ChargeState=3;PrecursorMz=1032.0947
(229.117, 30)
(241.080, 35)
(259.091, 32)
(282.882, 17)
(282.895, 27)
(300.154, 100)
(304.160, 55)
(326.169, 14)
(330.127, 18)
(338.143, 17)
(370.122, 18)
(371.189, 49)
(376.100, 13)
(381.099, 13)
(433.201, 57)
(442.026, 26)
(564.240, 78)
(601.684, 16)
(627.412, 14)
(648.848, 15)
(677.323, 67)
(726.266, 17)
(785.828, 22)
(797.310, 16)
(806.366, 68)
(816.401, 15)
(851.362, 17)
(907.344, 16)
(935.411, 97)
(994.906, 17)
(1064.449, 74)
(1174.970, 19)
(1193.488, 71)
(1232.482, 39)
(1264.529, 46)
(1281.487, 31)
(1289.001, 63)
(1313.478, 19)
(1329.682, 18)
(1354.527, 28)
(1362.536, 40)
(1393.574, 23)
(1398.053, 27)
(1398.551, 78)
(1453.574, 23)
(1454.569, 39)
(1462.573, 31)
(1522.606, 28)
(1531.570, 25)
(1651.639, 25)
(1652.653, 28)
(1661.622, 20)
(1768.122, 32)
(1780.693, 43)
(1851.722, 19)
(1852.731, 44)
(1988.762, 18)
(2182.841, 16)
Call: AVEAFNDTEEHAEEEEAEEEELMEER, probability 99%
PTMs: none; Elemental formula: C126H188N32O57S; Explained intensity: 69%; Protein's organism: Sparus aurata; Precursor neutral mass: 3093.262 Da; Residues whose order the peaks leave open: A1-V2, N6-E10, E25-R26
Identified fragments:
229.117  internal VE
241.080  internal EE-H2O
259.091  internal EE
300.154  b3
304.160  y2
330.127  internal AEE
338.143  internal EHA
371.189  b4
433.201  y3
564.240  y4
677.323  y5
806.366  y6
907.344  b16-NH3^2
935.411  y7
994.906  y16^2
1064.449  y8
1193.488  y9
1264.529  y10
1289.001  y21^2
1362.536  y22^2
1393.574  y11
1398.053  y23^2
1398.551  y23^2+i
1453.574  y24-H2O^2
1462.573  y24^2
1522.606  y12
1651.639  y13
1652.653  y13+i
1780.693  y14
1851.722  y15

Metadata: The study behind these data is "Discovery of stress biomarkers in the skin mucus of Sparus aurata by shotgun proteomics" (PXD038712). The origin of the sample is Sparus aurata. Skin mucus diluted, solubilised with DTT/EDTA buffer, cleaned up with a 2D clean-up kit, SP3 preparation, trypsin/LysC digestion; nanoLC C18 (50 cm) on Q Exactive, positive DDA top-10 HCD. Sample conditions: material: skin mucus; treatment: repeated net-handling. Enzyme used for proteolysis: trypsin. The spectra were recorded on Q Exactive.